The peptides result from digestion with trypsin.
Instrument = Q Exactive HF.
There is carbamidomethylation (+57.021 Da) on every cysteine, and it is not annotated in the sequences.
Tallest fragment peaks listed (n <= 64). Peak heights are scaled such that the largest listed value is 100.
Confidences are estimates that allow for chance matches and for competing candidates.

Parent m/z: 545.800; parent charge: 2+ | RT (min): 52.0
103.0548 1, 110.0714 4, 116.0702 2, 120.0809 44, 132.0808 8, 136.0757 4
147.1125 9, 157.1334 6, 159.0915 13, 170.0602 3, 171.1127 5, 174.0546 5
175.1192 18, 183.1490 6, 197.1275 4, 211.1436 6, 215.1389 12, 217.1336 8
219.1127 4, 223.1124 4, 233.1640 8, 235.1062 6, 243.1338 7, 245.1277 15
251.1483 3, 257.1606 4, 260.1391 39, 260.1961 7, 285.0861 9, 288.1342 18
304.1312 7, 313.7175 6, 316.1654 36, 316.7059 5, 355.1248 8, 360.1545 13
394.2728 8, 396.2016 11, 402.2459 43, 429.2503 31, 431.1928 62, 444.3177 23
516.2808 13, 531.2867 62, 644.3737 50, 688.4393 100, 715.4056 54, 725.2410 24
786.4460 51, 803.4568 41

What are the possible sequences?
- TWDPFAIIK | confident

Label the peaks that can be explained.
120.0809 → immonium F
147.1125 → y1
159.0915 → immonium W
260.1391 → a2
260.1961 → y2
288.1342 → b2
316.1654 → int PFA
360.1545 → int DPF
429.2503 → int PFAI
431.1928 → int DPFA
444.3177 → y4
688.4393 → y6
786.4460 → y7-NH3

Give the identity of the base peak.
The m/z 688.4393 peak is y6, meaning the last 6 residues (PFAIIK), charge 1+.

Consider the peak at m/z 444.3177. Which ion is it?
m/z 444.3177 is y4: the last 4 residues (AIIK), charge 1+.